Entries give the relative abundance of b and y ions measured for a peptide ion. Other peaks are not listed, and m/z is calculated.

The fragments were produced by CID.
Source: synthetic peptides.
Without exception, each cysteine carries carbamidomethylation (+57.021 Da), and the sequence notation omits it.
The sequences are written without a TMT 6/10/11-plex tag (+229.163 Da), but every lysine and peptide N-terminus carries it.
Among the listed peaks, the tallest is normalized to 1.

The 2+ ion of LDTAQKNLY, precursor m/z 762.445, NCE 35
343.254,0.120 "b1+"
458.281,0.590 "b2+"
558.345,0.260 "b6++"
559.329,0.110 "b3+"
615.366,0.920 "b7++"
630.366,0.090 "b4+"
671.908,1.000 "b8++"
766.466,0.030 "y4+"
894.525,0.090 "y5+"
965.562,0.100 "y6+"
1066.609,0.500 "y7+"
1115.682,0.010 "b6+"
1181.636,0.190 "y8+"

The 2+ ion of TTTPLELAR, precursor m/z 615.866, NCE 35
175.119,0.057 "y1+"
246.156,0.014 "y2+"
331.218,0.143 "b1+"
349.713,0.029 "y6++"
359.240,0.414 "y3+"
432.266,0.114 "b2+"
488.283,0.029 "y4+"
533.313,0.457 "b3+"
601.367,0.029 "y5+"
698.420,0.386 "y6+"
743.450,0.229 "b5+"
799.467,0.171 "y7+"
872.493,1.000 "b6+"
900.515,0.400 "y8+"
985.577,0.286 "b7+"
1056.614,0.329 "b8+"

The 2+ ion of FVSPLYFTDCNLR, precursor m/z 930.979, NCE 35
288.203,0.010 "y2+"
377.239,0.400 "b1+"
402.246,0.020 "y3+"
476.307,0.390 "b2+"
544.745,0.030 "y8++"
562.277,0.810 "y4+"
563.339,0.630 "b3+"
601.287,0.010 "y9++"
660.392,0.030 "b4+"
677.304,0.060 "y5+"
693.330,0.020 "y11++"
742.864,0.010 "y12++"
773.476,0.250 "b5+"
778.351,0.090 "y6+"
925.420,0.060 "y7+"
936.539,0.130 "b6+"
1083.608,0.130 "b7+"
1088.483,0.150 "y8+"
1184.655,0.060 "b8+"
1201.567,0.090 "y9+"
1298.620,0.590 "y10+"
1299.682,1.000 "b9+"
1385.652,0.520 "y11+"
1459.713,0.020 "b10+"
1484.720,0.290 "y12+"
1573.756,0.040 "b11+"
1686.840,0.140 "b12+"

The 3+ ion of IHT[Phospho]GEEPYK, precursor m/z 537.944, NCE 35
270.173,0.090 "y2++"
318.700,0.390 "y3++"
331.167,0.010 "b3++"
343.254,0.010 "b1+"
359.678,0.020 "b4++"
376.276,0.260 "y1+"
383.221,0.050 "y4++"
424.199,0.280 "b5++"
476.253,0.010 "y6++"
480.313,0.110 "b2+"
488.721,1.000 "b6++"
618.779,0.040 "b8++"
635.289,0.040 "y8++"
636.392,0.780 "y3+"
765.434,0.100 "y4+"
847.391,0.140 "b5+"
976.434,0.170 "b6+"

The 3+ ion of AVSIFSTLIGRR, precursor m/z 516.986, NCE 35
175.119,0.177 "y1+"
251.166,0.035 "y4++"
301.207,0.047 "b1+"
307.708,0.059 "y5++"
358.232,0.106 "y6++"
388.242,0.235 "y3+"
400.276,0.047 "b2+"
401.748,0.153 "y7++"
475.283,0.106 "y8++"
487.308,0.153 "b3+"
501.326,0.318 "y4+"
531.825,0.024 "y9++"
575.341,0.035 "y10++"
600.392,0.588 "b4+"
614.410,0.082 "y5+"
624.875,0.106 "y11++"
687.919,1.000 "b11++"
715.457,0.024 "y6+"
747.460,0.212 "b5+"
802.489,0.047 "y7+"
834.492,0.071 "b6+"
935.540,0.094 "b7+"
1048.624,0.024 "b8+"
1218.729,0.024 "b10+"

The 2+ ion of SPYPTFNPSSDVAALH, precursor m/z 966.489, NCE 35
317.202,0.070 "b1+"
340.198,0.040 "y3+"
400.201,0.010 "y8++"
411.235,0.050 "y4+"
414.255,0.010 "b2+"
510.303,0.100 "y5+"
577.318,0.350 "b3+"
579.283,0.020 "y11++"
625.330,0.030 "y6+"
629.807,0.320 "y12++"
674.371,0.020 "b4+"
678.333,0.060 "y13++"
712.362,0.050 "y7+"
759.865,0.020 "y14++"
775.419,0.120 "b5+"
799.394,0.030 "y8+"
808.391,0.050 "y15++"
896.447,0.360 "y9+"
922.487,0.520 "b6+"
1010.490,0.090 "y10+"
1036.530,1.000 "b7+"
1133.583,0.020 "b8+"
1157.559,0.040 "y11+"
1220.615,0.070 "b9+"
1258.606,0.040 "y12+"
1307.647,0.050 "b10+"
1355.659,0.140 "y13+"
1422.674,0.220 "b11+"
1518.722,0.010 "y14+"
1521.742,0.110 "b12+"
1592.779,0.110 "b13+"
1615.775,0.130 "y15+"
1663.817,0.200 "b14+"
1776.901,0.510 "b15+"